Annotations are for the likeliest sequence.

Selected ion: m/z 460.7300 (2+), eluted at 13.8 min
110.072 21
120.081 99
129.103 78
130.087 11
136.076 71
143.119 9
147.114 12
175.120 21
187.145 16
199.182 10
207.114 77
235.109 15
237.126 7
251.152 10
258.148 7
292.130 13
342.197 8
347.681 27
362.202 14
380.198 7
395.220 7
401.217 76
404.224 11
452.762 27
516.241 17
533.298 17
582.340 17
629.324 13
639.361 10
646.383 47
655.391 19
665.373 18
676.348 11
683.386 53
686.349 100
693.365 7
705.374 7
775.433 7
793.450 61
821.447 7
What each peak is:
| m/z | ion |
|---|---|
| 175.120 | y1 |
| 401.217 | y3 |
| 516.241 | y4 |
| 629.324 | y5 |
| 686.349 | y6 |
| 235.109 | b2 |
| 292.130 | b3 |
| 207.114 | a2 |
| 136.076 | imm Y |
Proposed sequence: AYGLDPER - 99%
Mods: none
Intensity explained: 38%
Bond coverage: 5 of 7
From protein: Acyl-ACP thioesterase (DEACI_1555, A0A8S0WG58)
Location: 134-141
Taxon: Acididesulfobacillus acetoxydans
Order taken from the database: A1-Y2, P6-E7
Probably co-isolated: KFLSGLEK/2 at m/z 461.28, with y1 147.114, y5 533.298, y6 646.383, b7 775.433, y7 793.450

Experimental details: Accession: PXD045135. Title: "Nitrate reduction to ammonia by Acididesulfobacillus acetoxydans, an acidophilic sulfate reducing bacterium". Organism of origin: Acididesulfobacillus acetoxydans. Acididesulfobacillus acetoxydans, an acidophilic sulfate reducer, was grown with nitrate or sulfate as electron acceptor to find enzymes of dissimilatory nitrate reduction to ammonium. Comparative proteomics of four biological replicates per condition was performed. Conditions of this sample: strain: DSM 29876; material: cells; medium: anoxic basal medium with glycerol and yeast extract; time: mid-exponential phase; treatment: nitrate as electron acceptor (20 mM nitrate). Enzyme used for proteolysis: trypsin. Spectra were recorded on Orbitrap Exploris 480 using HCD fragmentation.